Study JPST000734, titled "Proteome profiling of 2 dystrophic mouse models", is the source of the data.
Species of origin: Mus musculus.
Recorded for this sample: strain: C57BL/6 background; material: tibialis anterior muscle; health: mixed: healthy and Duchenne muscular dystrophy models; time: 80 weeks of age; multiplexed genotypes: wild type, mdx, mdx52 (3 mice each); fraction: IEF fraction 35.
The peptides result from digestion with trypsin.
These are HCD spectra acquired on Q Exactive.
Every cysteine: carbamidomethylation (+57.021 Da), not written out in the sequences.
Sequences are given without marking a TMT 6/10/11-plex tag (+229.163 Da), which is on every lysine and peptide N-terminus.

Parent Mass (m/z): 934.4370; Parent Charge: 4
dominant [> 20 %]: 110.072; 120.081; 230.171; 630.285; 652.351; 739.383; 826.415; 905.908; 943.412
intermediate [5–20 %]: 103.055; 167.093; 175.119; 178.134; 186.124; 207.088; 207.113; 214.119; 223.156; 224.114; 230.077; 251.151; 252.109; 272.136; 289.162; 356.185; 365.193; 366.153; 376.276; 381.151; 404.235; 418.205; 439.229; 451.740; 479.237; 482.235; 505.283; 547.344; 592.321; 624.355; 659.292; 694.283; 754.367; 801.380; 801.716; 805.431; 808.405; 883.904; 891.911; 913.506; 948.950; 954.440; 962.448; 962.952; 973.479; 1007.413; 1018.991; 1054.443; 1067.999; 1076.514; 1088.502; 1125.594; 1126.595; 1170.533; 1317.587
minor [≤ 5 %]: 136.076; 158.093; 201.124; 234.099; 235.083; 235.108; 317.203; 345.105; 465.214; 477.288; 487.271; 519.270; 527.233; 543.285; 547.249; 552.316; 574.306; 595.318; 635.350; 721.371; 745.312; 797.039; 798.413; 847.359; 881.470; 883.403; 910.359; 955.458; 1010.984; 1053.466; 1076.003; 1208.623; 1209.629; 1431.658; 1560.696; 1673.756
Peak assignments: imm(H) 110.072, y8-64 943.412, imm(F) 120.081, tag ion 230.171, y5-64 630.285, b6 826.415, b4 652.351, b5 739.383, b14^2 905.908, b3 505.283, int. NH 252.109, y8 1007.413, y2 289.162, b6-18 808.405, y1 175.119, int. GGHN 366.153, b10 1317.587, b8 1088.502, b20^3 isotope 801.716, int. HL 251.151, int. NHL 365.193, b16^2 1018.991, int. NH-28 224.114, y10-64 1170.533, int. HL-28 223.156, b7 973.479, int. FS-28 207.113, int. NV-28 186.124, b15^2 962.448, y2-17 272.136, b2 404.235, y3 418.205, y5 694.283, int. ENH 381.151, int. NV 214.119, a4 624.355, int. DN 230.077, b20^3 801.380, int. FS 235.108, b1 317.203, int. DND 345.105, y4 547.249, a3 477.288, b3-18 487.271, b13 1673.756, y7 910.359, y6-64 745.312, b5-18 721.371, y1-17 158.093
What it could be:
* SSTFSSFDNDIENHLIGGHNVVQPTDM(+15.99)EENR (prob. 0.99)
Modifications: oxidation on M27
Molecular formula: C154[13C]4H241N44[15N]O58S
Monoisotopic mass: 3733.7117 Da
Backbone bonds with an ion: 21 of 30
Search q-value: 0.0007
Measured neutral mass: 3733.719 Da
Stretches of unproven order: N9-D10, I11-N13, G17-N20, V21-Q23, T25-D26